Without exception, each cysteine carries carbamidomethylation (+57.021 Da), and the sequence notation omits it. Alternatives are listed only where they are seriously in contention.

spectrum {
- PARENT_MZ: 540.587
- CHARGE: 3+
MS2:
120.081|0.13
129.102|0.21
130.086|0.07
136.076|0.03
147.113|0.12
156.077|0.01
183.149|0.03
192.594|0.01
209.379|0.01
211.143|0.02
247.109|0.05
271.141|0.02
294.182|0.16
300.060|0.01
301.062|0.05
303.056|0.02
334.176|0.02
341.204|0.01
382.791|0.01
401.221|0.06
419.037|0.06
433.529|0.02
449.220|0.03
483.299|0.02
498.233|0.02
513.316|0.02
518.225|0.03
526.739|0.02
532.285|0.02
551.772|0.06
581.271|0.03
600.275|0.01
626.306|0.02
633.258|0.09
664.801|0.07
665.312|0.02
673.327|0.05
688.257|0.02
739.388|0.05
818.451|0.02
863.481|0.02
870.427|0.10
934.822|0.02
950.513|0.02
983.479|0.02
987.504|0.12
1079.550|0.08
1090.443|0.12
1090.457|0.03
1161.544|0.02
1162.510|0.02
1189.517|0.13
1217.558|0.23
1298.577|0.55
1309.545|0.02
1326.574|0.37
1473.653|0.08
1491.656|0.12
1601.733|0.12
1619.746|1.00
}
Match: (-17.03)-QYKDDADRDVHFK
Est. probability: 0.99
Theoretical neutral mass: 1618.7376 Da; Bond coverage: 9 of 12; Organism: Trichoplusia ni; Observed mass: 1618.739 Da
Matched peaks:
* 147.113 = y1
* 294.182 = y2
* 401.221 = y6++
* 987.504 = y8
* 551.772 = y9++
* 1217.558 = y10
* 673.327 = y11++
* 449.220 = y11+++
* 518.225 = b4
* 633.258 = b5
* 1090.443 = b9
* 1189.517 = b10
* 1326.574 = b11
* 1473.653 = b12
* 129.102 = y1-H2O
* 130.086 = y1-NH3
* 600.275 = y10-H2O++
* 1309.545 = b11-NH3
* 247.109 = a2
* 1298.577 = a11
* 1619.746 = parent
* 120.081 = imm. F
* 136.076 = imm. Y

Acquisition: The study covers Spodoptera frugiperda and Trichoplusia ni. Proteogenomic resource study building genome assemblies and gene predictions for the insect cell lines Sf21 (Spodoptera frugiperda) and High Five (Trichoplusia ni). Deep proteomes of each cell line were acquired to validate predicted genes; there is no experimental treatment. Sample details: strain: High Five; material: cells; extract: tryptic peptides, high pH reversed-phase prefractionated; method: MaxQuant Andromeda peak list, HCD FTMS. The peptides result from digestion with trypsin. Processing: isotope clusters collapsed and converted to charge 1; other peaks left as measured.